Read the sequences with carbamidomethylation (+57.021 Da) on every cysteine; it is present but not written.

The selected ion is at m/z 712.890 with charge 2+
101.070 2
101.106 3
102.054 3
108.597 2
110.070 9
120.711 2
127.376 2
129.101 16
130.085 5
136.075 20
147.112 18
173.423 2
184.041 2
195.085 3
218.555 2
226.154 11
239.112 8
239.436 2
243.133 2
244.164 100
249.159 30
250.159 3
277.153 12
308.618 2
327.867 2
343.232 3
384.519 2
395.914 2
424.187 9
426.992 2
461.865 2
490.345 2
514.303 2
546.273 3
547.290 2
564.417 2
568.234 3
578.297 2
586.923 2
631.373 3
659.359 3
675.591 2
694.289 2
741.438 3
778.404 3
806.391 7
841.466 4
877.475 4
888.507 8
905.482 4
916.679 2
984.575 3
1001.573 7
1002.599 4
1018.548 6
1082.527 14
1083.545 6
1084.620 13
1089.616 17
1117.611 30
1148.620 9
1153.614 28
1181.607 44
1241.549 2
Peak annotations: [(147.11, "y1"), (244.16, "y2"), (343.23, "y3"), (741.44, "y6"), (888.51, "y7"), (1148.62, "y9"), (277.15, "b2"), (424.19, "b3"), (1181.61, "b9"), (129.10, "y1-H2O"), (130.09, "y1-NH3"), (226.15, "y2-H2O"), (1084.62, "y9-CH4SO"), (1018.55, "b8-CH4SO"), (1117.61, "b9-CH4SO"), (249.16, "a2"), (1153.61, "a9"), (546.27, "int FRNQ"), (101.07, "imm Q"), (101.11, "imm K"), (136.08, "imm Y")]
Top candidate: YIM(+15.99)IFRNQVPK - confident
Modified residues: oxidation on M3
Matched intensity: 71%
Bonds covered: 7 of 10
Stretches of unproven order: Y1-I2, R6-Q8

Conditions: The biological material was derived from Homo sapiens. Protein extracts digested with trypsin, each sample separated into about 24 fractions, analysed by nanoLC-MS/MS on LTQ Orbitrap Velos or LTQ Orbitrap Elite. The proteins underwent trypsin digestion. Spectra were acquired by HCD fragmentation.